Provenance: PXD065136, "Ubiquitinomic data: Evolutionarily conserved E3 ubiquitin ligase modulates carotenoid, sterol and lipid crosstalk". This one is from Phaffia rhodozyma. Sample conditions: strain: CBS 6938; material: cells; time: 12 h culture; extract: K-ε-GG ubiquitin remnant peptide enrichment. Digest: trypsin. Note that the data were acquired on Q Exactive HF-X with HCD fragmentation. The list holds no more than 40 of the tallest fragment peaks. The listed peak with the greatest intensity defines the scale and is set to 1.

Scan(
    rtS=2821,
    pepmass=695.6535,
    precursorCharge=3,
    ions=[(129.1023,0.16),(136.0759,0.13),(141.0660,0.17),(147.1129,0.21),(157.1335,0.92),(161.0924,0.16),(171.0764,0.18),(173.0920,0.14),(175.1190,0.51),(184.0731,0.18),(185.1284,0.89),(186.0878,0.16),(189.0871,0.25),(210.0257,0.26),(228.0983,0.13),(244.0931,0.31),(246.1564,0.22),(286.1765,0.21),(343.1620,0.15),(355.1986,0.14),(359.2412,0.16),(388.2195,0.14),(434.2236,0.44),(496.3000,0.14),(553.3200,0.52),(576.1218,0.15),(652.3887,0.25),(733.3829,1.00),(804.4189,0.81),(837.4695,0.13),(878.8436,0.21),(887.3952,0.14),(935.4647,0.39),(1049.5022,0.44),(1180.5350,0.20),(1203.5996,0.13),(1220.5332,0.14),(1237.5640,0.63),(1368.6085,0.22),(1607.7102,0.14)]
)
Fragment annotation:
| m/z | ion |
|---|---|
| 147.11 | y1 |
| 434.22 | y4 |
| 733.38 | y6 |
| 804.42 | y7 |
| 935.46 | y8 |
| 1049.50 | y9 |
| 1180.54 | y10 |
| 1237.56 | y11 |
| 1368.61 | y12 |
| 185.13 | b2 |
| 286.18 | b3 |
| 129.10 | y1-H2O |
| 1220.53 | y11-NH3 |
| 355.20 | b4-H2O |
| 887.40 | b10-H2O |
| 157.13 | a2 |
| 161.09 | TS-CO internal |
| 171.08 | TS-H2O internal |
| 173.09 | AT internal |
| 189.09 | TS internal |
| 244.09 | GDA internal |
Top candidate: LATSTGDAMGMNMAGK[+114.0429]GTEK
P(correct): 99%
Elemental formula: C82H141N25O32S3
Calculated mass: 2083.9337 Da
Precursor mass error: +2.4 ppm
Explained intensity: 67%
Cleavages seen: 11 of 19
Stretches of unproven order: L1-A2, S4-A8, G15-K16, G17-E19